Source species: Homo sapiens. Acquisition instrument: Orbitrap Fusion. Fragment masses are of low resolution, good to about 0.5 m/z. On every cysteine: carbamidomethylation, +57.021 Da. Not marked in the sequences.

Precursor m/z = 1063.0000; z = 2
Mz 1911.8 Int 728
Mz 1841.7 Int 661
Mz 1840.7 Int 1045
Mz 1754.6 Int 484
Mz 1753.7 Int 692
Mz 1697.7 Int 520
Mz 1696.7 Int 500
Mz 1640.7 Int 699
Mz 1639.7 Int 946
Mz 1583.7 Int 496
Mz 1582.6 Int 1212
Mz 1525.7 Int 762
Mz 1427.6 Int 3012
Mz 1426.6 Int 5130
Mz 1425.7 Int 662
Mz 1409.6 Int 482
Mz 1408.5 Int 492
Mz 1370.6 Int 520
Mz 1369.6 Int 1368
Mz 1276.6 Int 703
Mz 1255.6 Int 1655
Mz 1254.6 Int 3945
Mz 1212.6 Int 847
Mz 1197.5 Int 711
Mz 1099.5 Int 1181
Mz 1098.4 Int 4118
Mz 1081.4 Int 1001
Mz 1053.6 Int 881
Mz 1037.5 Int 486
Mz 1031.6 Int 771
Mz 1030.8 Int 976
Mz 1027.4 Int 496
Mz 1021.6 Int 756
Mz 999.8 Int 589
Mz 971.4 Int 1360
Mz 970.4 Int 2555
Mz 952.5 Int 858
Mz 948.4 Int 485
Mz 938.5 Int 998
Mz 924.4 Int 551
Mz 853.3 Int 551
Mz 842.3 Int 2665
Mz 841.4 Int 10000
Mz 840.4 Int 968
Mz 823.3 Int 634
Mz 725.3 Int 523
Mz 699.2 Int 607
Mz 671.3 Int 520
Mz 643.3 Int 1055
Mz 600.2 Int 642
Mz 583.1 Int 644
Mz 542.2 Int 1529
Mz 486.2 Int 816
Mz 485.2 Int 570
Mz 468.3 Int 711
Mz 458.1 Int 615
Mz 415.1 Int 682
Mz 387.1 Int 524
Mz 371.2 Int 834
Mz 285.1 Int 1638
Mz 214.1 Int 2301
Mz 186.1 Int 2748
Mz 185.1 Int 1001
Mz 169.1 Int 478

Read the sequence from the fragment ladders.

The uncharged mass of the precursor at m/z 1063.0000 (2+) is 2123.985 Da.

Reading from the C-terminal end, the y series starts at water plus a proton (19.018):
y? 185.1: +166.1 = a gap, not read here
y? 371.2: +186.1 = W
y? 485.2: +114.0 = N
y? 542.2: +57.0 = G
y? 643.3: +101.1 = T
y? 841.4: +198.1 = a mass that would fit P + T, or V + V
y? 970.4: +129.0 = E
y? 1098.4: +128.0 = K/Q
y? 1197.5: +99.1 = V
y? 1254.6: +57.1 = G
y? 1369.6: +115.0 = D
y? 1426.6: +57.0 = G
y? 1525.7: +99.1 = V
y? 1582.6: +56.9 = G
y? 1639.7: +57.1 = G
y? 1696.7: +57.0 = G
y? 1753.7: +57.0 = G
y? 1840.7: +87.0 = S
y? 1911.8: +71.1 = A
The whole peptide (MH+) lies 213.2 above the last y ion, matching a mass that would fit G + R, or N + V

In the b series, reading runs from the N-terminus and begins at a proton (1.007):
b2 214.1: +213.1 = a mass that would fit G + R, or N + V
b3 285.1: +71.0 = A
b? 486.2: +201.1 = a mass that would fit N + S
b? 600.2: +114.0 = possibly N, or G + G
b? 699.2: +99.0 = V
b? 1027.4: +328.2 = a gap, not read here
b? 1583.7: +556.3 = a gap, not read here
b? 1640.7: +57.0 = G
Gap between the last b ion and the whole peptide (MH+, less water): 466.3 = a gap, not read here

The steps fix [213.1]ASGGGGVGDGV(K/Q)E[198.1]TGNW[166.1], where a mass stands for residues that they leave open.

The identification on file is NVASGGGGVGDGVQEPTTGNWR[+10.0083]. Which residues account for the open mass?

213.1 = NV (calculated 213.111)
198.1 = PT (calculated 198.100)
166.1 = R[+10.0083] (calculated 166.109)
Total: 2123.986 Da calculated, 2123.985 Da from the precursor.

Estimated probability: 0.99
Assigned peaks: 185.1 y1 | 371.2 y2 | 485.2 y3 | 542.2 y4 | 643.3 y5 | 841.4 y7 | 970.4 y8 | 1098.4 y9 | 1197.5 y10 | 1254.6 y11 | 1369.6 y12 | 1426.6 y13 | 1525.7 y14 | 1582.6 y15 | 1639.7 y16 | 1696.7 y17 | 1753.7 y18 | 1840.7 y19 | 1911.8 y20 | 214.1 b2 | 285.1 b3 | 486.2 b6 | 600.2 b8 | 699.2 b9 | 1027.4 b13 | 1583.7 b18 | 1640.7 b19 | 823.3 y7-H2O | 1081.4 y9-NH3 | 1408.5 y13-H2O | 583.1 b8-NH3 | 853.3 b11-H2O | 186.1 a2 | 458.1 a6 | 671.3 a9 | 840.4 y17-H2O++ or y17-NH3++ | 842.3 y7 isotope | 971.4 y8 isotope | 1099.5 y9 isotope | 1255.6 y11 isotope | 1370.6 y12 isotope | 1427.6 y13 isotope | 1697.7 y17 isotope | 1841.7 y19 isotope